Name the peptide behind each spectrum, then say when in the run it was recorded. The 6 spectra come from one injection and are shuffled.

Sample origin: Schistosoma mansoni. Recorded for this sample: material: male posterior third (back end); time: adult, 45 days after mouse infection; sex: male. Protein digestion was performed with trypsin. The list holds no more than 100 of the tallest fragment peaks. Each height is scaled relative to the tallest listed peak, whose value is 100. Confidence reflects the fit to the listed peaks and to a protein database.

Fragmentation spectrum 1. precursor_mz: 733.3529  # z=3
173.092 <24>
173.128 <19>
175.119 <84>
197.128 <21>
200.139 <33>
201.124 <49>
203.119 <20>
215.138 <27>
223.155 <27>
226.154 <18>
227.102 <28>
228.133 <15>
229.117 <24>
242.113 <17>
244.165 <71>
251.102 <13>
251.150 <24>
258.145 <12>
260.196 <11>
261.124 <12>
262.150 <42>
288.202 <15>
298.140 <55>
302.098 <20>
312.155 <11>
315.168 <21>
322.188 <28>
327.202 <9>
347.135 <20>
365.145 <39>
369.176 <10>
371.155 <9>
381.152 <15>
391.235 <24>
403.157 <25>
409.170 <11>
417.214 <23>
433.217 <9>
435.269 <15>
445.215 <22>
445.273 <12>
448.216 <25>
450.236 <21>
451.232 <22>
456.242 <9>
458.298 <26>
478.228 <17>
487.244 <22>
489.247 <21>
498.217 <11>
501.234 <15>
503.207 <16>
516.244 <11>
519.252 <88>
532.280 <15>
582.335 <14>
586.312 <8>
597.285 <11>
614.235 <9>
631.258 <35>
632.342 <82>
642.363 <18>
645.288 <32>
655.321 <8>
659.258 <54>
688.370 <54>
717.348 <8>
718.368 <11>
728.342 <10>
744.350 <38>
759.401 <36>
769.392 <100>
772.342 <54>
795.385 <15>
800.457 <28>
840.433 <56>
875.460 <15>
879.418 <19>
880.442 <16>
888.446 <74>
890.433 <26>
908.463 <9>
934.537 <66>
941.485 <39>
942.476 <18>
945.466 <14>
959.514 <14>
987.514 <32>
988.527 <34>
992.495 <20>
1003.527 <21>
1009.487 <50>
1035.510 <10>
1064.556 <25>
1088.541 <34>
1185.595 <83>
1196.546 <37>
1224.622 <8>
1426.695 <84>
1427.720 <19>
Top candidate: FMENHIPGSPFTAHIAGESR
How sure: 99%
Peak identities: y1 (175.12) | internal PGS (242.11) | y2 (262.15) | internal AHI (322.19) | internal ENH (381.15) | internal PFTA (417.21) | y4 (448.22) | b9-H2O^2 (498.22) | y5-H2O (501.23) | y5 (519.25) | y6 (632.34) | b5 (659.26) | a6 (744.35) | y7 (769.39) | b6 (772.34) | y8 (840.43) | y9 (941.49) | y10 (1088.54) | y11 (1185.60) | y14 (1426.70)
Another precursor seems to contribute: YSNLVEAPEAFPK, 2+, precursor 732.87. Ions: y2 (244.17) | b2 (251.10) | b3 (365.15) | y3 (391.24) | b4 (478.23) | y7 (759.40) | y8 (888.45) | y9 (987.51)
Elution time: 98.3 minutes

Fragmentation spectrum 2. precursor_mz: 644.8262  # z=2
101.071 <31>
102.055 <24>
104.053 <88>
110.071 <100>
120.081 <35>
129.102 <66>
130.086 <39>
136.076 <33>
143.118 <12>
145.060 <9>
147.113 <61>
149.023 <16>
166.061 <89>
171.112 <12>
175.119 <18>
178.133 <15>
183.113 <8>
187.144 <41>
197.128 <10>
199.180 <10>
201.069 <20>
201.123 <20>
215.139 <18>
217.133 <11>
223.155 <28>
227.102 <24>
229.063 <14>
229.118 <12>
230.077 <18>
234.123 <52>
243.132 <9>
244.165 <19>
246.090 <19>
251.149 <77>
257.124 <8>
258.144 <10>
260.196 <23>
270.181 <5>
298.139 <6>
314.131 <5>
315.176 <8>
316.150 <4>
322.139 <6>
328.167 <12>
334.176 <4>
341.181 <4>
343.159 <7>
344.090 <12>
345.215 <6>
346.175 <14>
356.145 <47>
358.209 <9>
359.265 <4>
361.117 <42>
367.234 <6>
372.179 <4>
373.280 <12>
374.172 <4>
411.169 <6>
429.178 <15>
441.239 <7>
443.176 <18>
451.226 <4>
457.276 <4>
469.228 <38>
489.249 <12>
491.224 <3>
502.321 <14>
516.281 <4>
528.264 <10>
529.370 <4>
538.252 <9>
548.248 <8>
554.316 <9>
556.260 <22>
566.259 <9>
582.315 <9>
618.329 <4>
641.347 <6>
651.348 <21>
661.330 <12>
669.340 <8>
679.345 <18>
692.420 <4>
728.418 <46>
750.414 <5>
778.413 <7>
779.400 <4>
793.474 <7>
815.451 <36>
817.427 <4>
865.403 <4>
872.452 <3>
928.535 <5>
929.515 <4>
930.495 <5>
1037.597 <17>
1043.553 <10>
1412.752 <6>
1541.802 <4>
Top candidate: MNDLSPEELIK
How sure: 99%
Peak identities: imm E (102.06) | imm M (104.05) | y1-H2O (129.10) | y1-NH3 (130.09) | y1 (147.11) | b2-NH3 (229.06) | b2 (246.09) | y2 (260.20) | internal DLS-H2O (298.14) | internal SPE (314.13) | internal DLS (316.15) | internal NDL (343.16) | b3-NH3 (344.09) | internal PEE (356.15) | b3 (361.12) | y3 (373.28) | internal SPEE (443.18) | internal PEEL (469.23) | y4 (502.32) | internal PEELI (582.32) | y6 (728.42) | y7 (815.45) | y8 (928.54) | y9 (1043.55)
Elution time: 102.3 minutes

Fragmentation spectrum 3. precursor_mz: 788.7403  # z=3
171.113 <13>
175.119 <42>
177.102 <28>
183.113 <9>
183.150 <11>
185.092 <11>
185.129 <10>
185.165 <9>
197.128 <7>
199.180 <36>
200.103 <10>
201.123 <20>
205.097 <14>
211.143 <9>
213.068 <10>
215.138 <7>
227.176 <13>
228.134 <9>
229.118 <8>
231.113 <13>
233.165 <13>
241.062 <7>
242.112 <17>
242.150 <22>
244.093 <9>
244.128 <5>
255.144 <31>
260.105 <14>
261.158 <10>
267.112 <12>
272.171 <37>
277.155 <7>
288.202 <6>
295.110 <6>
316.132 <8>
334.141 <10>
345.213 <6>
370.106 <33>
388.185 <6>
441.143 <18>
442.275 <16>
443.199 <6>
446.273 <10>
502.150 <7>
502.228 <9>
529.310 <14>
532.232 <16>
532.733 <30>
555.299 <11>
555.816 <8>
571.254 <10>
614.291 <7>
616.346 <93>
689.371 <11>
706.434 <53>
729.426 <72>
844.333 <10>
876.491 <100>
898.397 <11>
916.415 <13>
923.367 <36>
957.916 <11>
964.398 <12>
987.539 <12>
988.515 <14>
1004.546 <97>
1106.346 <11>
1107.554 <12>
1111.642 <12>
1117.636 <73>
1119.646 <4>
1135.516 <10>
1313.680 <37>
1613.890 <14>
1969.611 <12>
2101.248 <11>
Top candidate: VAMQDATAQM[Oxidation]ALLQFISSGLPR
How sure: 95%
Peak identities: b2 (171.11) | y1 (175.12) | internal IS-H2O (183.11) | internal LP-CO (183.15) | internal AL (185.13) | internal LL-CO (199.18) | internal AQ (200.10) | internal IS (201.12) | internal LP (211.14) | internal LL (227.18) | internal FI-CO (233.17) | internal LQ (242.15) | internal QD (244.09) | internal ATA (244.13) | y2-NH3 (255.14) | internal MQ (260.11) | internal FI (261.16) | y2 (272.17) | y4 (442.28) | y5 (529.31) | y6 (616.35) | y7 (729.43) | y8 (876.49) | b9-H2O (898.40) | b9 (916.42) | y9-NH3 (987.54) | y9 (1004.55) | y10 (1117.64)
Elution time: 200.7 minutes

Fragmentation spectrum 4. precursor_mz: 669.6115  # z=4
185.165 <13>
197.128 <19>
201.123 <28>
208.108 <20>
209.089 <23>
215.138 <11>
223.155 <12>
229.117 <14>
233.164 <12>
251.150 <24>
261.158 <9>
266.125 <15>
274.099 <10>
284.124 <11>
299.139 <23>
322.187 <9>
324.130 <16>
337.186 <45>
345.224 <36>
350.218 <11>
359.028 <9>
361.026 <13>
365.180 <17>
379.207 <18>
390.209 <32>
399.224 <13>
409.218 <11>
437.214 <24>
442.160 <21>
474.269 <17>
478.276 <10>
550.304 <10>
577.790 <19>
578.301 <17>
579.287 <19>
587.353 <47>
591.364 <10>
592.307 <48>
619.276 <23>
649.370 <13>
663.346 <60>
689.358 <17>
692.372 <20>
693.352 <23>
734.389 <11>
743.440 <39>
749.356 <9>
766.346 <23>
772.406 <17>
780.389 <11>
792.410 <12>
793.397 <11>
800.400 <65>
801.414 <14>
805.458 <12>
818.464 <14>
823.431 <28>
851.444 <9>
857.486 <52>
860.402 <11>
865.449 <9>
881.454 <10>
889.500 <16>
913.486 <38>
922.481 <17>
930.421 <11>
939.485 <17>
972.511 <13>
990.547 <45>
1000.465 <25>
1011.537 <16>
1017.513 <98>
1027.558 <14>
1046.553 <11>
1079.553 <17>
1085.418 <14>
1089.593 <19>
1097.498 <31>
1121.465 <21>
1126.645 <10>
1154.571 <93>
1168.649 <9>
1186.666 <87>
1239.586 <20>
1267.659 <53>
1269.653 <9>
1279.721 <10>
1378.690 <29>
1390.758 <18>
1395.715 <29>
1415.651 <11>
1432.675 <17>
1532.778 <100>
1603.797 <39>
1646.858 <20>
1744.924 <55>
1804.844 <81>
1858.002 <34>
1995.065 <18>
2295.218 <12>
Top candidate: QPGVIDAHLVLHQLHC[Carbamidomethyl]NGVLEGIR
How sure: 99%
Peak identities: internal ID-CO (201.12) | b2-H2O (208.11) | b2-NH3 (209.09) | internal HL-CO (223.16) | internal ID (229.12) | internal HL (251.15) | internal HQ (266.13) | internal AHL (322.19) | internal DAH (324.13) | y3 (345.22) | internal HLV (350.22) | b4-NH3 (365.18) | internal LHQ (379.21) | internal VIDA (399.22) | internal IDAH (437.21) | y4 (474.27) | internal VLHQ (478.28) | y10^2 (577.79) | y5 (587.35) | b6-H2O (592.31) | b7-H2O (663.35) | y12-H2O^2 (689.36) | y7 (743.44) | b8-H2O (800.40) | y14^2 (823.43) | y8 (857.49) | b9-H2O (913.49) | y9 (1017.51) | y10 (1154.57) | y11 (1267.66) | y12-NH3 (1378.69) | b13-H2O (1390.76) | y12 (1395.72) | y13 (1532.78) | y15 (1744.92) | y16 (1858.00) | y17 (1995.07)
Elution time: 133.3 minutes

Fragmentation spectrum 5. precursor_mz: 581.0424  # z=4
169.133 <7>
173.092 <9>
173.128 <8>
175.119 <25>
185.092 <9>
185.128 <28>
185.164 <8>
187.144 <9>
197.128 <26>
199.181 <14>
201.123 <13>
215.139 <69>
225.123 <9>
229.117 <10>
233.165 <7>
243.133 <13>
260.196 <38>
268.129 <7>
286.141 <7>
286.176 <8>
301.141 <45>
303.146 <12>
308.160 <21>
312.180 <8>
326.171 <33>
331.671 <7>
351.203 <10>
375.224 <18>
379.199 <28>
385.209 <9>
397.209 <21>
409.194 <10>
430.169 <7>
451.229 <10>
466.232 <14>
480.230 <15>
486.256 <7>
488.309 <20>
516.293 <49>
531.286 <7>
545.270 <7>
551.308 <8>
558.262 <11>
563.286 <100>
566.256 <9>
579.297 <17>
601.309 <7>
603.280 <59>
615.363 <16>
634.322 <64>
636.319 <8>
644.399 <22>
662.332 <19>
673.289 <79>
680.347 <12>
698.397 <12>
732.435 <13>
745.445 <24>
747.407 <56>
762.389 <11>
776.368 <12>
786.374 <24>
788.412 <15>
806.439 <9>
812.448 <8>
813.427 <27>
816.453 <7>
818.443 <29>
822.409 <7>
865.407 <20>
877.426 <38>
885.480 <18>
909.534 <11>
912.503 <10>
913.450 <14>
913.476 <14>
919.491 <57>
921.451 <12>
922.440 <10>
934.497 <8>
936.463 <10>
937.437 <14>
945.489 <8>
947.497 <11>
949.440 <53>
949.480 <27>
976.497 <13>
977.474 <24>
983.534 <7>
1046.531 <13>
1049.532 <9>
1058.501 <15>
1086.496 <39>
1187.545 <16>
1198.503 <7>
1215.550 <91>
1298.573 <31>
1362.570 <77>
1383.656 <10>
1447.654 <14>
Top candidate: TREGNDLYHEM[Oxidation]ITTGVIDLK
How sure: 99%
Peak identities: y2 (260.20) | y3 (375.22) | internal GVID (385.21) | internal YHE (430.17) | y4 (488.31) | b5 (558.26) | y6 (644.40) | b6 (673.29) | y7 (745.45) | b7 (786.37) | b8 (949.44) | a9 (1058.50) | b9 (1086.50) | a10 (1187.55) | b10-NH3 (1198.50) | b10 (1215.55) | b11-CH4SO (1298.57) | b11 (1362.57)
Elution time: 99.4 minutes

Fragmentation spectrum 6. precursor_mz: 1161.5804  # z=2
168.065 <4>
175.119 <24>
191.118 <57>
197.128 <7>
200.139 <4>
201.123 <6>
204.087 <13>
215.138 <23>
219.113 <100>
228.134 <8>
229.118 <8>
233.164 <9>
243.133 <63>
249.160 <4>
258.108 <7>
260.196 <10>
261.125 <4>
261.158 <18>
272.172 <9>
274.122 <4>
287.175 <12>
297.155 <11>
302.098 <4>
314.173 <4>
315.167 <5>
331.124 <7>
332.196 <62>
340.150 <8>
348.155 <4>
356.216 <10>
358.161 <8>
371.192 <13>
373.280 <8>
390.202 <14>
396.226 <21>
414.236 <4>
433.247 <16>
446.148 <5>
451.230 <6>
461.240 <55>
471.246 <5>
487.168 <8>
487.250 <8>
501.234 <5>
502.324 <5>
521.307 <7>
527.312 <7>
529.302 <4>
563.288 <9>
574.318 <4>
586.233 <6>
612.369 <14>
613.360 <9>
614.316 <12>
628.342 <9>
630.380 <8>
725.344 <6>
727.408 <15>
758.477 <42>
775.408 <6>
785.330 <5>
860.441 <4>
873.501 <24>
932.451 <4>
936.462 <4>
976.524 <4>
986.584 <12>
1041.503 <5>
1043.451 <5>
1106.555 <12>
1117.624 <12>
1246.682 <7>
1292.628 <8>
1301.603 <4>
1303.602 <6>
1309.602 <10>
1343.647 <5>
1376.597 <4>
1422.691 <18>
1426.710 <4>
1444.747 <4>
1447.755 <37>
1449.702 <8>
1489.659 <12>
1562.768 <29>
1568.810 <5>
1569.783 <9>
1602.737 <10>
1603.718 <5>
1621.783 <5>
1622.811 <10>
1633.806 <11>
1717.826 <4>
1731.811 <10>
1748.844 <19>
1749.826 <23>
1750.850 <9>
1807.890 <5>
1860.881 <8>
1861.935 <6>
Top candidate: AFLEIDADSNEMIDKQELIK
How sure: 99%
Peak identities: a2 (191.12) | internal ID-CO (201.12) | internal LE-CO (215.14) | b2 (219.11) | internal ID (229.12) | internal FL-CO (233.16) | internal LE (243.13) | internal QE (258.11) | y2 (260.20) | internal FL (261.16) | internal DAD (302.10) | internal SNE (331.12) | b3 (332.20) | internal EID-H2O (340.15) | internal LEI (356.22) | internal EID (358.16) | internal QEL (371.19) | y3 (373.28) | internal FLE (390.20) | internal DSNE (446.15) | b4 (461.24) | internal LEID (471.25) | y4 (502.32) | b5 (574.32) | y5-H2O (612.37) | y5-NH3 (613.36) | y5 (630.38) | y6 (758.48) | y7 (873.50) | y8 (986.58) | y9 (1117.62) | y10 (1246.68) | y12 (1447.76) | y13 (1562.77) | y14 (1633.81) | y15-NH3 (1731.81) | y15 (1748.84) | y16 (1861.94)
Elution time: 141.1 minutes